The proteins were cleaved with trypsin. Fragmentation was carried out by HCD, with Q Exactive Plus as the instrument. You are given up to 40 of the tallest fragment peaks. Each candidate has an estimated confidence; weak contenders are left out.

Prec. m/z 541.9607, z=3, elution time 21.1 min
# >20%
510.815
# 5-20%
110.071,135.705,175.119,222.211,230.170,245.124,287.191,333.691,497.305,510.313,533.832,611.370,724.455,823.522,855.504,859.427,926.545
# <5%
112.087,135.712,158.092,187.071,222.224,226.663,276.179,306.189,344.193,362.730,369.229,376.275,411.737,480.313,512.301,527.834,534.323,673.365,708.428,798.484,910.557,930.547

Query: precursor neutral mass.
Taking the proton mass 1.00728 off the m/z and then multiplying by 3 gives 1622.860 Da.

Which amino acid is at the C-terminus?
That is arginine (R).

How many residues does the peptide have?
Residue count: 13.

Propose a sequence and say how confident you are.
[+229.1629]-IHADVGEGEAQLR
Probability correct: 0.99
Alternative assignments: -

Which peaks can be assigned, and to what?
- 175.119: y1
- 673.365: y6
- 859.427: y8
- 480.313: b2
- 276.179: b3 2+
- 333.691: b4 2+
- 411.737: b6 2+
- 158.092: y1-NH3
- 110.071: imm H
- 112.087: imm R-NH3
- 230.170: tag ion

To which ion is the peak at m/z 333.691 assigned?
Ion b4 2+ is the peak at m/z 333.691: the first 4 residues (IHAD), charge 2+.

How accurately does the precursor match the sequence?
Using the theoretical m/z of 541.9599, one obtains an error of +1.4 ppm.